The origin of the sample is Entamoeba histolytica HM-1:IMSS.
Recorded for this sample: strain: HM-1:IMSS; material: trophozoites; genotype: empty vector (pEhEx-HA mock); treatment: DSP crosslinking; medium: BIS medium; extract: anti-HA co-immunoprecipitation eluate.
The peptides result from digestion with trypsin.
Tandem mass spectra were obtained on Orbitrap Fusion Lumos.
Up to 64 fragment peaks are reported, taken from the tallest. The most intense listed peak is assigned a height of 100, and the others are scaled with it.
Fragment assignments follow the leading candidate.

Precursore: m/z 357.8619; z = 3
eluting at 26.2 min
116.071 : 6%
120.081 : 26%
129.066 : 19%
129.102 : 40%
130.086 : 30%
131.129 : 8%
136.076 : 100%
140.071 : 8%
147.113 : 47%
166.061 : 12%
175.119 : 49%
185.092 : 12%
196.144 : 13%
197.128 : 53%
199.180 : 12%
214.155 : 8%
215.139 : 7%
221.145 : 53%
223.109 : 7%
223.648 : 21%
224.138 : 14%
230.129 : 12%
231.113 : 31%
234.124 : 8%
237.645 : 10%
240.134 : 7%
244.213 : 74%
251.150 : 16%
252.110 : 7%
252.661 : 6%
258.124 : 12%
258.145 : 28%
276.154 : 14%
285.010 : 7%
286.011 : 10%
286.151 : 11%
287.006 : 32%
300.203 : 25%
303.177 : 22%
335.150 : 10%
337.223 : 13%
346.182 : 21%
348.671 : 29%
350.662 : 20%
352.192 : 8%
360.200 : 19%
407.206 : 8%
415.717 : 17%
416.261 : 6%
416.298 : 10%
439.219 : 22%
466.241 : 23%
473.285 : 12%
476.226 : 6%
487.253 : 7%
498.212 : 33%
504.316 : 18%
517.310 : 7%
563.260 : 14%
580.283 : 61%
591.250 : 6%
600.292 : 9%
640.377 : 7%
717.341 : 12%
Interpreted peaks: 175.119 (y_1 +R); 303.177 (y_2 +Q); 466.241 (y_3 +Y); 580.283 (y_4 +N); 717.341 (y_5 +H); 415.717 (y_6++ +I); 286.151 (y_2-NH3); 563.260 (y_4-NH3); 350.662 (y_5-NH3++); 407.206 (y_6-NH3++); 224.138 (b_2-H2O); 337.223 (b_3-H2O); 237.645 (b_4-H2O++); 214.155 (a_2); 136.076 (immonium Y)
Peptide candidates: {"QIIHNYQR": 0.99}
Molecular formula: C47H74N16O13; Mass error: +1.6 ppm; Intensity explained: 30%; Bonds covered: 6 of 7; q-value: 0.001; Protein: Molybdenum cofactor synthesis protein3, putative (EHI_118040, C4LYY8); Location: 67-74; Observed mass: 1070.564 Da